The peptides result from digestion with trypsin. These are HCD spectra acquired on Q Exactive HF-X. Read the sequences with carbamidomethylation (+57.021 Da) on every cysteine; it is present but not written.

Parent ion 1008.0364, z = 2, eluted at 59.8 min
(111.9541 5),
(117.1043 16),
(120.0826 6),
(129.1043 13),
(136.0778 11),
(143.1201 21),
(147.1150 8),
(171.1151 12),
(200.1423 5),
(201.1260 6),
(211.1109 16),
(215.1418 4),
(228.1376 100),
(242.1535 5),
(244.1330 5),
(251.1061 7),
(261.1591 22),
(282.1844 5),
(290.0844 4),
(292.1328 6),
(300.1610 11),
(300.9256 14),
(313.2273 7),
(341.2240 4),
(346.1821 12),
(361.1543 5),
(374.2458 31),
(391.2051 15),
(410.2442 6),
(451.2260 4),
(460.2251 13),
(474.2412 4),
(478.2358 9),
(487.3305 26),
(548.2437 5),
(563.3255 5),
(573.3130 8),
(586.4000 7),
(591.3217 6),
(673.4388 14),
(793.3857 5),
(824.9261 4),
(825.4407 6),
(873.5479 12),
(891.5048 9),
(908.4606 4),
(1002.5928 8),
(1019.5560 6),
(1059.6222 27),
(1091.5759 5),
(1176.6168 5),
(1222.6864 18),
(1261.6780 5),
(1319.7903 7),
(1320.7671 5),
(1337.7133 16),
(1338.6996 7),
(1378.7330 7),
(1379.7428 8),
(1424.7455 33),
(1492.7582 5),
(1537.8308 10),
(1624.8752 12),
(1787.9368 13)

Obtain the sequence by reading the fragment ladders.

Precursor (2+) at m/z 1008.0364: neutral mass 2014.058 Da.

Take water plus a proton (19.018) as the start and read the y series from the C-terminus:
y1 147.1150: +128.0972 = K
y2 261.1591: +114.0441 = N
y3 374.2458: +113.0867 = L/I
y4 487.3305: +113.0847 = L/I
y5 586.4000: +99.0695 = V
y6 673.4388: +87.0388 = S
y8 873.5479: +200.1091 = perhaps L/I + S, or T + V (order unknown)
y9 1002.5928: +129.0449 = E
y10 1059.6222: +57.0294 = G
y11 1222.6864: +163.0642 = Y
y12 1337.7133: +115.0269 = D
y13 1424.7455: +87.0322 = S
y14 1537.8308: +113.0853 = L/I
y15 1624.8752: +87.0444 = S
y16 1787.9368: +163.0616 = Y
Gap between the last y ion and the whole peptide (MH+): 227.13 = perhaps A + R, or L/I + N, or Q + V (order unknown)

b series, N-terminal end first, starting from the mass of a proton (1.007):
b2 228.1376: +227.1303 = perhaps A + R, or L/I + N, or Q + V (order unknown)
b3 391.2051: +163.0675 = Y
b4 478.2358: +87.0307 = S
b5 591.3217: +113.0859 = L/I
b7 793.3857: +202.0640 = perhaps A + M, or D + S (order unknown)

From these steps alone: [227.1303 Da]YSLSDYGE[200.1091 Da]SVLLNK. L stands for leucine or isoleucine, which have the same mass.

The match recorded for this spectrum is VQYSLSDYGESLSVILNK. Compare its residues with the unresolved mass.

The gap of 227.1303 is VQ, calculated 227.127.
The gap of 200.1091 is SL, calculated 200.116.
Total: 2014.026 Da calculated, 2014.058 Da from the precursor.

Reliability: near certain
Identified fragments:
| m/z | ion |
|---|---|
| 147.1150 | y1 |
| 261.1591 | y2 |
| 374.2458 | y3 |
| 487.3305 | y4 |
| 586.4000 | y5 |
| 673.4388 | y6 |
| 873.5479 | y8 |
| 1002.5928 | y9 |
| 1059.6222 | y10 |
| 1222.6864 | y11 |
| 1337.7133 | y12 |
| 1424.7455 | y13 |
| 1537.8308 | y14 |
| 1624.8752 | y15 |
| 1787.9368 | y16 |
| 228.1376 | b2 |
| 391.2051 | b3 |
| 478.2358 | b4 |
| 591.3217 | b5 |
| 793.3857 | b7 |
| 129.1043 | y1-H2O |
| 244.1330 | y2-NH3 |
| 211.1109 | b2-NH3 |
| 460.2251 | b4-H2O |
| 573.3130 | b5-H2O |
| 200.1423 | a2 |
| 563.3255 | a5 |
| 201.1260 | internal-SL |
| 251.1061 | internal-YS |
| 292.1328 | internal-QY |
| 341.2240 | internal-ILN |
| 451.2260 | internal-YSLS |
| 136.0778 | imm(Y) |